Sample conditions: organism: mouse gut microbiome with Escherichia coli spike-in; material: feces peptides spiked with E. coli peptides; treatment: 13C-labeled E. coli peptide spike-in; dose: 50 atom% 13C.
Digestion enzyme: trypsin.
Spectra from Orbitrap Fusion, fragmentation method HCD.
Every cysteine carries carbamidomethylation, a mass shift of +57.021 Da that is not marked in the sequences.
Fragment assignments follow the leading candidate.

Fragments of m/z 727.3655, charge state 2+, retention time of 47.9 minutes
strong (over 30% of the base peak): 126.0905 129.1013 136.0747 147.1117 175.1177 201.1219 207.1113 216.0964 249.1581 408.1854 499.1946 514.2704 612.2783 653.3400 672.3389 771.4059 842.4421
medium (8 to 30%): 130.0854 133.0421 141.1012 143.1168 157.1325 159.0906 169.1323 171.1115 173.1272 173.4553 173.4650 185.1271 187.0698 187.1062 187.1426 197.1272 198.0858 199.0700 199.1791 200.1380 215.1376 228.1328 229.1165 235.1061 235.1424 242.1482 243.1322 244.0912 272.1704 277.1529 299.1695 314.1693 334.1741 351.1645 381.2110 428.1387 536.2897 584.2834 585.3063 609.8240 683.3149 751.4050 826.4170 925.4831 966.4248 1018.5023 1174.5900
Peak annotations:
175.1177	y1 +R
514.2704	y5
585.3063	y6 +A
672.3389	y7 +S
771.4059	y8 +V
842.4421	y9 +A
499.1946	b5
612.2783	b6 +L
683.3149	b7 +A
207.1113	b2-18
197.1272	a2
584.2834	a6
242.1482	internal-GLA
133.0421	Imm-C(cam)
Candidate peptides:
1. (-17.03)-QLGCGLAVSAPGNAR | near certain
Modified residues: cyclisation to pyroglutamate on the N-terminus | Calculated mass: 1452.7143 Da | Mass error: +1.4 ppm | Bond coverage: 7 of 14 | Measured neutral mass: 1452.716 Da | Residues the ladder does not order: Q1-G5, P11-A14